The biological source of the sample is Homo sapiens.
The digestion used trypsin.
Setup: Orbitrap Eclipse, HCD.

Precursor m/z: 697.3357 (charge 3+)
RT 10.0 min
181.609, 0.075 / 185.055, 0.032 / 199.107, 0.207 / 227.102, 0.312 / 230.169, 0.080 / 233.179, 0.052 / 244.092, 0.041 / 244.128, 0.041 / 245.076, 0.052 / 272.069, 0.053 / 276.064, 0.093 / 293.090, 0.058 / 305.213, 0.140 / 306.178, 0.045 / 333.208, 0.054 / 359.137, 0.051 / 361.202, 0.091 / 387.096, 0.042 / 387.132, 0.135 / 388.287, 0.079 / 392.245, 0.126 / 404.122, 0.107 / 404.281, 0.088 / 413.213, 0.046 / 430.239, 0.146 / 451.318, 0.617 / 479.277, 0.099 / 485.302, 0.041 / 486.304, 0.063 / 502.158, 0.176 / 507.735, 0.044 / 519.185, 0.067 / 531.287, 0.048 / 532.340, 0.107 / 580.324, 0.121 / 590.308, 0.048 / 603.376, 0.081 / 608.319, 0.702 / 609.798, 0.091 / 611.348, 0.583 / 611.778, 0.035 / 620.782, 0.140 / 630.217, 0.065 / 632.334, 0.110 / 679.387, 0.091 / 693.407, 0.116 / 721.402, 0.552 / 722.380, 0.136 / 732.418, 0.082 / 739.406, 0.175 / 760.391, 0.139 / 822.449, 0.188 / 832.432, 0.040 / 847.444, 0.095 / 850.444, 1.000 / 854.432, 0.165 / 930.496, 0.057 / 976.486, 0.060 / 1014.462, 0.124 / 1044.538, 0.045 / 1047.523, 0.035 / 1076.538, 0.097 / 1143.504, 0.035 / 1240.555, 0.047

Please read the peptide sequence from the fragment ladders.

With m/z 697.3357 and charge 3+, the precursor has a neutral mass of 2088.985 Da.

y series, C-terminal end first, starting from the mass of water plus a proton (19.018):
y1 451.318: +432.300 = K(+304.21)
y2 611.348: +160.030 = C(+57.02)
y3 739.406: +128.058 = Q
y4 854.432: +115.026 = D
y5 1014.462: +160.030 = C(+57.02)
y6 1143.504: +129.042 = E
y7 1240.555: +97.051 = P
MH+ - last y ion: 849.44 = a gap, left open

With a proton (1.007) as the starting point, the b ladder from the N-terminus reads:
b1 392.245: +391.238 = S with the terminal +304.21
b2 479.277: +87.032 = S
b3 608.319: +129.042 = E
b4 721.402: +113.083 = L/I
b5 850.444: +129.042 = E
b7 1076.538: +226.094 = possibly E + P (order not shown)

The assignment is [+304.2071]-SSELEPEC[+57.0215]DQC[+57.0215]K[+304.2071], and calculation gives its mass as 2088.995 Da. The ladders do not distinguish L from I.

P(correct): 99%
Fragment matches: y1 = 451.318, y2 = 611.348, y2²⁺ = 306.178, y3 = 739.406, y4 = 854.432, y5 = 1014.462, y5²⁺ = 507.735, y6 = 1143.504, y7 = 1240.555, y7²⁺ = 620.782, b1 = 392.245, b2 = 479.277, b3 = 608.319, b4 = 721.402, b5 = 850.444, b7 = 1076.538, y3-NH3 = 722.380, y7-H2O²⁺ = 611.778, b3-H2O = 590.308, b5-H2O = 832.432, a3 = 580.324, a4 = 693.407, a5 = 822.449, int. EP-CO = 199.107, int. EP = 227.102, int. DQ = 244.092, int. C[+57.0215]D = 276.064, int. PEC[+57.0215] = 387.132, int. C[+57.0215]DQ = 404.122, int. PEC[+57.0215]D = 502.158, int. PEC[+57.0215]DQ = 630.217, tag ion = 305.213